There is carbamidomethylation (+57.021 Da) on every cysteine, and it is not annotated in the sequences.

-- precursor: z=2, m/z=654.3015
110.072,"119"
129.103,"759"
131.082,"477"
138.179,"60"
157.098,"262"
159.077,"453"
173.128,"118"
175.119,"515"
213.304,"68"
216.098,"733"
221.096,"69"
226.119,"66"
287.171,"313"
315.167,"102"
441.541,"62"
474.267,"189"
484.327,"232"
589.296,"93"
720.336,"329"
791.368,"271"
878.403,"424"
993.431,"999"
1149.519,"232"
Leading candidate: SAGVDSAMDALDR
Match probability: 99%
Modified residues: none
Error: +4.7 ppm
Matched intensity: 89%
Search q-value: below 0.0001
Order not shown by the fragments: S1-A2, A10-D12
Peak identities:
110.072,"119" unassigned
129.103,"759" GV-CO internal
131.082,"477" a2
138.179,"60" unassigned
157.098,"262" GV internal
159.077,"453" b2
173.128,"118" unassigned
175.119,"515" y1
213.304,"68" unassigned
216.098,"733" b3
221.096,"69" unassigned
226.119,"66" unassigned
287.171,"313" a4
315.167,"102" b4
441.541,"62" unassigned
474.267,"189" y4
484.327,"232" unassigned
589.296,"93" y5
720.336,"329" y6
791.368,"271" y7
878.403,"424" y8
993.431,"999" y9
1149.519,"232" y11

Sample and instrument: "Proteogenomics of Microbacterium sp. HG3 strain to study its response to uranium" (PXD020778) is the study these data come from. In terms of species, the sample is from Microbacterium sp. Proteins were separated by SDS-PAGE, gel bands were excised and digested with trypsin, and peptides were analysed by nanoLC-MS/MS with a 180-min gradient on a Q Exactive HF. Recorded for this sample: strain: HG3. Proteins were cut into peptides with trypsin. Source instrument: Q Exactive HF.